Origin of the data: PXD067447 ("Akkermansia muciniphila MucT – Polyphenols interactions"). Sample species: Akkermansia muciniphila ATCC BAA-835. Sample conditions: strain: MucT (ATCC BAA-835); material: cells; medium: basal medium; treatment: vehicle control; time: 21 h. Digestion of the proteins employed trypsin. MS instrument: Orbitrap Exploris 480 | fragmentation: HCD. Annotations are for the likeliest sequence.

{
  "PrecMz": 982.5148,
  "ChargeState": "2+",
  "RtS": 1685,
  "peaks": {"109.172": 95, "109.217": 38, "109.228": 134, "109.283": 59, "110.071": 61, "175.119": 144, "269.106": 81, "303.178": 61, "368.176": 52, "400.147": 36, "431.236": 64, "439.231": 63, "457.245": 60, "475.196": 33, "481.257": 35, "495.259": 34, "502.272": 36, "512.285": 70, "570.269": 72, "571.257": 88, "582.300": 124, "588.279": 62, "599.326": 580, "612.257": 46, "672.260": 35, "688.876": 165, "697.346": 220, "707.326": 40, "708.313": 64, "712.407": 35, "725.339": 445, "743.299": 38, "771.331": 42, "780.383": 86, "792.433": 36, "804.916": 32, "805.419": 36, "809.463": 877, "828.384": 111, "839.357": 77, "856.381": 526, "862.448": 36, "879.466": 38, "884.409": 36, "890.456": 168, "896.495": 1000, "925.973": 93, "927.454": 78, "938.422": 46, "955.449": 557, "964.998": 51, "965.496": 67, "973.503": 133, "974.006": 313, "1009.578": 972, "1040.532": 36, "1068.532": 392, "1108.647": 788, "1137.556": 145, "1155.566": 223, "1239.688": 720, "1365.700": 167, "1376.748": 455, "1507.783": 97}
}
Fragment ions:
- y1+ +R, 175.119
- y2+ +Q, 303.178
- y3+ +Q, 431.236
- y4+ +A, 502.272
- y5+ +P, 599.326
- y6+ +L, 712.407
- y7+ +P, 809.463
- y8+ +S, 896.495
- y9+ +L, 1009.578
- y10+ +V, 1108.647
- y11+ +M, 1239.688
- y12+ +H, 1376.748
- y12++, 688.876
- y13+ +M, 1507.783
- y14++ +T, 804.916
- y16++ +GN, 890.456
- y17++ +A, 925.973
- b5+, 457.245
- b6+ +M, 588.279
- b7+ +H, 725.339
- b8+ +M, 856.381
- b9+ +V, 955.449
- b10+ +L, 1068.532
- b11+ +S, 1155.566
- b13+ +PL, 1365.700
- y5-NH3+, 582.300
- y7-NH3+, 792.433
- y8-NH3+, 879.466
- b5-H2O+, 439.231
- b6-H2O+, 570.269
- b6-NH3+, 571.257
- b7-H2O+, 707.326
- b7-NH3+, 708.313
- b8-NH3+, 839.357
- b9-NH3+, 938.422
- b11-H2O+, 1137.556
- a7+, 697.346
- a8+, 828.384
- a9+, 927.454
- a10+, 1040.532
- p-H2O++, 973.503
- p-NH3++, 974.006
- int MH, 269.106
- int HMV, 368.176
- int MHM, 400.147
- int HMVL, 481.257
- imm. H, 110.071
- y14++ iso1, 805.419
Sequence: LAGNTMHMVLSPLPAQQR
Estimated probability: 99%
Alternative assignments: none
Modifications: none
Molecular formula: C84H142N26O24S2
Share of listed intensity explained: 92%
Backbone bonds with an ion: 16 of 17
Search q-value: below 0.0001
Source protein: Translation initiation factor IF-3 (infC, B2UMJ5)
Location: 170-187
Neutral mass: 1963.015 Da